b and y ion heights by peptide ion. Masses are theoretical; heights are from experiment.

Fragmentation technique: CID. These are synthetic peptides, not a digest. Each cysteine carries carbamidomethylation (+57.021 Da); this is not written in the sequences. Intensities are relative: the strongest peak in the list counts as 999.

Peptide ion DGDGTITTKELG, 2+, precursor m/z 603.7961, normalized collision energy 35
189.12 50 y_2
288.08 90 b_3
318.17 20 y_3
345.10 20 b_4
445.22 30 b_9(2+)
446.15 140 b_5
460.26 10 y_9(2+)
509.74 480 b_10(2+)
517.77 30 y_10(2+)
546.28 50 y_11(2+)
547.31 130 y_5
559.24 250 b_6
566.28 999 b_11(2+)
648.36 270 y_6
660.28 60 b_7
761.44 200 y_7
862.49 30 y_8
889.43 80 b_9
919.51 160 y_9
1018.47 599 b_10

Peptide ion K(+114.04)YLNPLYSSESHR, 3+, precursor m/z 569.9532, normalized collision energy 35
175.12 30 y_1
308.15 70 y_5(2+)
312.18 40 y_2
317.17 20 b_4(2+)
351.66 150 y_6(2+)
365.70 380 b_5(2+)
399.21 250 y_3
406.21 110 b_2
422.24 150 b_6(2+)
433.19 230 y_7(2+)
489.74 60 y_8(2+)
503.77 170 b_7(2+)
519.29 100 b_3
528.25 180 y_4
538.26 240 y_9(2+)
547.29 80 b_8(2+)
595.28 100 y_10(2+)
615.28 370 y_5
633.34 789 b_4
651.83 450 y_11(2+)
655.32 10 b_10(2+)
698.84 10 b_11(2+)
702.32 949 y_6
730.39 190 b_5
733.36 100 y_12(2+)
767.37 70 b_12(2+)
843.47 370 b_6
865.38 999 y_7
978.46 20 y_8
1006.54 50 b_7
1075.52 20 y_9
1093.57 20 b_8

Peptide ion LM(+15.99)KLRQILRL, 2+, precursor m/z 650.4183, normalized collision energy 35
393.74 20 b_6(2+)
401.29 10 y_3
506.82 40 b_8(2+)
514.37 30 y_4
520.36 10 y_8(2+)
584.87 939 b_9(2+)
593.88 999 y_9(2+)
786.47 20 b_6
1012.63 30 b_8

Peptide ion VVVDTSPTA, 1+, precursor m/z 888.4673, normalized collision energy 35
288.16 104 y_3
298.21 62 b_3
375.19 114 y_4
413.24 73 b_4
476.24 73 y_5
514.29 94 b_5
591.26 146 y_6
601.32 999 b_6
690.33 302 y_7
698.37 166 b_7
789.40 42 y_8
799.42 260 b_8

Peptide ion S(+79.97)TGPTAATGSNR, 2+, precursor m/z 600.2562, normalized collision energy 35
175.12 20 y_1
269.05 90 b_2
289.16 80 y_2
303.15 10 y_6(2+)
326.07 40 b_3
376.19 110 y_3
423.13 10 b_4
433.22 519 y_4
437.72 999 y_9(2+)
466.23 430 y_10(2+)
524.18 150 b_5
534.26 749 y_5
605.30 250 y_6
666.25 70 b_7
676.34 300 y_7
767.30 50 b_8
777.38 60 y_8
824.32 10 b_9
874.44 220 y_9
911.35 20 b_10
931.46 90 y_10
1025.39 20 b_11

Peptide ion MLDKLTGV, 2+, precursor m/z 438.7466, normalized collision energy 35
175.11 60 y_2
245.13 310 b_2
276.16 40 y_3
360.16 40 b_3
380.21 20 b_7(2+)
389.24 20 y_4
488.25 20 b_4
517.33 60 y_5
601.34 50 b_5
632.36 999 y_6
702.39 120 b_6
745.45 280 y_7
759.41 60 b_7

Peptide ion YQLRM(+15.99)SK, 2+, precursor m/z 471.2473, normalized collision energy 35
147.11 139 y_1
234.14 166 y_2
292.13 694 b_2
325.69 28 y_5(2+)
381.18 250 y_3
389.72 333 y_6(2+)
398.19 83 b_6(2+)
405.21 111 b_3
537.28 250 y_4
561.31 111 b_4
650.37 999 y_5
708.35 166 b_5
778.42 111 y_6
795.38 333 b_6

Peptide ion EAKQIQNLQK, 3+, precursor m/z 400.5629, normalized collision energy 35
147.11 159 y_1
201.09 159 b_2
229.12 45 b_4(2+)
251.65 91 y_4(2+)
275.17 114 y_2
285.67 136 b_5(2+)
315.68 182 y_5(2+)
329.18 23 b_3
349.70 23 b_6(2+)
372.22 159 y_6(2+)
436.25 45 y_7(2+)
463.26 91 b_8(2+)
500.30 159 y_8(2+)
502.30 999 y_4
527.29 23 b_9(2+)
535.82 68 y_9(2+)
570.32 45 b_5
630.36 250 y_5

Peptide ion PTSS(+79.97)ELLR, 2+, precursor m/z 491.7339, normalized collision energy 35
175.12 190 y_1
199.11 290 b_2
286.14 70 b_3
288.20 170 y_2
349.17 10 y_5(2+)
392.68 30 y_6(2+)
401.29 260 y_3
443.21 999 y_7(2+)
453.14 70 b_4
530.33 170 y_4
582.18 100 b_5
695.26 60 b_6
697.33 20 y_5
784.36 270 y_6
808.35 50 b_7
885.41 210 y_7

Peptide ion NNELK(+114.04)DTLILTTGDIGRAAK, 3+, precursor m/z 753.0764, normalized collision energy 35
229.09 40 b_2
308.20 50 y_6(2+)
357.18 20 b_5(2+)
358.14 100 b_3
445.29 40 y_4
471.22 40 b_4
495.27 40 y_10(2+)
502.31 60 y_5
551.81 60 y_11(2+)
578.30 20 b_9(2+)
608.36 60 y_12(2+)
615.39 140 y_6
664.90 50 y_13(2+)
685.37 40 b_11(2+)
713.36 60 b_5
715.42 999 y_14(2+)
730.42 160 y_7
735.89 240 b_12(2+)
764.40 30 b_13(2+)
772.94 689 y_15(2+)
787.44 100 y_8
821.92 30 b_14(2+)
828.38 20 b_6
878.46 10 b_15(2+)
888.49 80 y_9
894.00 360 y_16(2+)
929.43 30 b_7
950.55 300 y_17(2+)
985.02 10 b_17(2+)
989.54 80 y_10
1015.07 500 y_18(2+)
1020.54 30 b_18(2+)
1042.52 30 b_8
1056.06 40 b_19(2+)
1072.09 30 y_19(2+)
1102.62 50 y_11
1155.60 30 b_9

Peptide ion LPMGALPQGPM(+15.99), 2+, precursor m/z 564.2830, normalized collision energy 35
166.05 80 y_1
211.14 10 b_2
263.11 120 y_2
320.13 210 y_3
342.18 20 b_3
399.21 180 b_4
448.19 30 y_4
470.24 310 b_5
545.24 999 y_5
583.33 849 b_6
658.32 290 y_6
680.38 20 b_7
729.36 20 y_7
786.38 30 y_8
808.44 240 b_8
865.46 130 b_9
962.51 160 b_10